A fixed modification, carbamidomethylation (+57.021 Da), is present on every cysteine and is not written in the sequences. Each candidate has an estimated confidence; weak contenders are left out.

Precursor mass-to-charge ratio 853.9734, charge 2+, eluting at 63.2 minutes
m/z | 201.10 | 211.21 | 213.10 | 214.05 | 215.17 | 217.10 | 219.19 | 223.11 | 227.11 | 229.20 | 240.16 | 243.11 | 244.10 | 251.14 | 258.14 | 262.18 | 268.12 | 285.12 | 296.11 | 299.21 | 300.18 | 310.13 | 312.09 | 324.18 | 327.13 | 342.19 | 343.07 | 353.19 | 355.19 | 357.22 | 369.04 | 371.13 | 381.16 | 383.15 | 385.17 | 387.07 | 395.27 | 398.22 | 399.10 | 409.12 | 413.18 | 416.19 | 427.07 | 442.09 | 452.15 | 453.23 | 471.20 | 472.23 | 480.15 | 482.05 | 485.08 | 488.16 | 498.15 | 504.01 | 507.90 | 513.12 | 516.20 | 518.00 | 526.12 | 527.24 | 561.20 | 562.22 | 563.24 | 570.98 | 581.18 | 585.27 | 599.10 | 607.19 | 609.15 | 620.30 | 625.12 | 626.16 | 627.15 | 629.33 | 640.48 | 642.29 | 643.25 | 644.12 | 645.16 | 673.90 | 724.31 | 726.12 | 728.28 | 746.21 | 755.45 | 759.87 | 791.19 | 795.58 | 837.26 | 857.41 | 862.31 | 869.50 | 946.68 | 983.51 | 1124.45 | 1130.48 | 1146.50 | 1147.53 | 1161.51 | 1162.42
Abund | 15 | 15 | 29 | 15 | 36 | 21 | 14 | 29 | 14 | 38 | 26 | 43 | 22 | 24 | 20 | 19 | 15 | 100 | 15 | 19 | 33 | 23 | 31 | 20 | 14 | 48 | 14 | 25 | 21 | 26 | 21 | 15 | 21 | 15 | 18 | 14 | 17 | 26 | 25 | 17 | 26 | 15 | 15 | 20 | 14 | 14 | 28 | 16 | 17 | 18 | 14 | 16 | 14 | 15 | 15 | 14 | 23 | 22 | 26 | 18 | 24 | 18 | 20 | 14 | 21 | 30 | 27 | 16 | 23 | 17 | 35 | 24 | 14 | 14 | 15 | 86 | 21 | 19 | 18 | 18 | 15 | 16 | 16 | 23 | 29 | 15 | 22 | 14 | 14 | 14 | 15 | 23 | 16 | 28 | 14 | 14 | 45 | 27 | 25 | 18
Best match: ANVLYYDIIGPLIDK - 0.99
Calculated monoisotopic mass: 1705.9291 Da
Mass error: +1.9 ppm
Share of listed intensity explained: 24%
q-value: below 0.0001
From protein: Putative pyruvate, phosphate dikinase regulatory protein (yqfL, P54470)
Neutral mass: 1705.932 Da
Residues the ladder does not order: A1-V3, D7-I8, D14-K15
Peak identities:
  285.12 b3+
  642.29 y6+
  1146.50 y10+
  585.27 y5+
  755.45 y7+
  983.51 y9+
  471.20 y4-NH3+
  1147.53 y10+ M+1
  398.22 b4+
  561.20 b5+
  643.25 y6+ M+1
  381.16 b4-NH3+
  262.18 y2+
  488.16 y4+
  268.12 b3-NH3+
  724.31 b6+

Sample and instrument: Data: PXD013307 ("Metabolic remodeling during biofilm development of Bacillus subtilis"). Material from Bacillus subtilis subsp. subtilis NCIB 3610 = ATCC 6051 = DSM 10 was analysed. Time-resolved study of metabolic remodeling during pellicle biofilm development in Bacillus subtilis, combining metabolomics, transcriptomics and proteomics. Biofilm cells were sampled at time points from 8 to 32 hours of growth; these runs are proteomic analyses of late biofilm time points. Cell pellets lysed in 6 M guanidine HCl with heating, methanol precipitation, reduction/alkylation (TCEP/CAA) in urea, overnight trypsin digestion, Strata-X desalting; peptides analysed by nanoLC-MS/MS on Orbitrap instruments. Conditions of this sample: strain: NCIB 3610; material: pellicle biofilm cells; time: 28 h. The enzyme used for digestion was trypsin. The fragments were produced by HCD. Fragments were measured at unit resolution, so match them within 0.5 m/z.